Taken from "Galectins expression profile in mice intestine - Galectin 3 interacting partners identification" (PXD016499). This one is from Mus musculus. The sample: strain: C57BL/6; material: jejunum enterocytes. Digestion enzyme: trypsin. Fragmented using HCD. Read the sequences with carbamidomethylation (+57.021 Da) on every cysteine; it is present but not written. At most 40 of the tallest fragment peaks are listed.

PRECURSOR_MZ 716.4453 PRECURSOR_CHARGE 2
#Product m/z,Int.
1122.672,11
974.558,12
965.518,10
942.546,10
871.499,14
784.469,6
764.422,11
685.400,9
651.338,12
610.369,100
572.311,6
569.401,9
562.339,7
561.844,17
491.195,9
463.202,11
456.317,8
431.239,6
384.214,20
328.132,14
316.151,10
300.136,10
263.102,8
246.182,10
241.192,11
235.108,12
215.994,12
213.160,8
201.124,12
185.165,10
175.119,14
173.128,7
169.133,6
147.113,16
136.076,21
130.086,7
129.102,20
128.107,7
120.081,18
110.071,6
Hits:
- VLPPELVDLPLVK 99%
PTMs: none
Chemical formula: C69H118N14O18
Calculated mass: 1430.8749 Da
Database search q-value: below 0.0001
Protein match: Leucine-rich repeat and calponin homology domain-containing protein 1 (Lrch1, P62046)
Location: 215-227
Taxon: Mus musculus
Measured neutral mass: 1430.876 Da
Explained peaks: 129.102 [y1-H2O] | 130.086 [y1-NH3] | 147.113 [y1] | 185.165 [a2] | 213.160 [b2] | 246.182 [y2] | 456.317 [y4] | 561.844 [y10++] | 569.401 [y5] | 610.369 [y11++] | 651.338 [internal PPELVD] | 1122.672 [y10]